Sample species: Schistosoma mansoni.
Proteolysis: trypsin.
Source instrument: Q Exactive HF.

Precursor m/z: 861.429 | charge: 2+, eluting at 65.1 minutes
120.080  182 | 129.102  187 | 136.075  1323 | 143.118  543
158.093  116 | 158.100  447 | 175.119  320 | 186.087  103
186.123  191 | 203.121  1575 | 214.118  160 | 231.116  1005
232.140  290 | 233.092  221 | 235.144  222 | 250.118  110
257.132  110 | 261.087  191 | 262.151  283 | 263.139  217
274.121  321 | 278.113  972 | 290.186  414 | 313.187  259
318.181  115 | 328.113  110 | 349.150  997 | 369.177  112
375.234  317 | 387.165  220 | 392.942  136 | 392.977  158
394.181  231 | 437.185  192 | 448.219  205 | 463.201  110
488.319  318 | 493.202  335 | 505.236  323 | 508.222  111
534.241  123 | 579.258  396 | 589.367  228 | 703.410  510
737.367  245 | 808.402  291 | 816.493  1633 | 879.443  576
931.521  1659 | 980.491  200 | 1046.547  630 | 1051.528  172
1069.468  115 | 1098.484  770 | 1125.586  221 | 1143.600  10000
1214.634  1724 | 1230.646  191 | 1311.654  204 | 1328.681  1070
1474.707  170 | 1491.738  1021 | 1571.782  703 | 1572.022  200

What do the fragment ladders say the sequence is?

At charge 2+, a precursor m/z of 861.429 gives a neutral mass of 1720.843 Da.

y ladder from the C-terminus, baseline water + proton = 19.018:
y1 175.119: +156.101 = R
y2 262.151: +87.032 = S
y3 375.234: +113.083 = L/I
y4 488.319: +113.085 = L/I
y5 589.367: +101.048 = T
y6 703.410: +114.043 = N
y7 816.493: +113.083 = L/I
y8 931.521: +115.028 = D
y9 1046.547: +115.026 = D
y10 1143.600: +97.053 = P
y11 1214.634: +71.034 = A
y12 1328.681: +114.047 = N
y13 1491.738: +163.057 = Y
Subtract the last y ion from the whole peptide (MH+): 230.11 = a gap consistent with M + V

The b series is read from the N-terminus and starts from a proton (1.007):
b2 231.116: +230.109 = a gap consistent with E + T, or M + V
b3 394.181: +163.065 = Y
b4 508.222: +114.041 = N
b5 579.258: +71.036 = A

The steps fix <230.109>YNAPDDLNTLLSR, where a mass stands for residues that they leave open. Leu and Ile weigh the same, so both are written L.

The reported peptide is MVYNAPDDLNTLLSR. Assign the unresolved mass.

The gap of 230.109 is MV, calculated 230.109.
Its calculated mass is 1720.845 Da, and the precursor gives 1720.843.

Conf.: 0.99
Fragment assignments: 175.12: y1 +R, 262.15: y2 +S, 375.23: y3 +L, 488.32: y4 +L, 589.37: y5 +T, 703.41: y6 +N, 816.49: y7 +L, 931.52: y8 +D, 1046.55: y9 +D, 1143.60: y10 +P, 1214.63: y11 +A, 1328.68: y12 +N, 1491.74: y13 +Y, 231.12: b2 +MV, 394.18: b3 +Y, 508.22: b4 +N, 579.26: b5 +A, 158.09: y1-NH3, 1125.59: y10-H2O, 1311.65: y12-NH3, 1474.71: y13-NH3, 737.37: y13-H2O^2+, 203.12: a2, 186.09: internal-NA, 235.14: internal-VY-CO, 250.12: internal-YN-CO, 263.14: internal-VY, 278.11: internal-YN, 328.11: internal-PDD, 349.15: internal-YNA, 448.22: internal-VYNA, 136.08: imm Y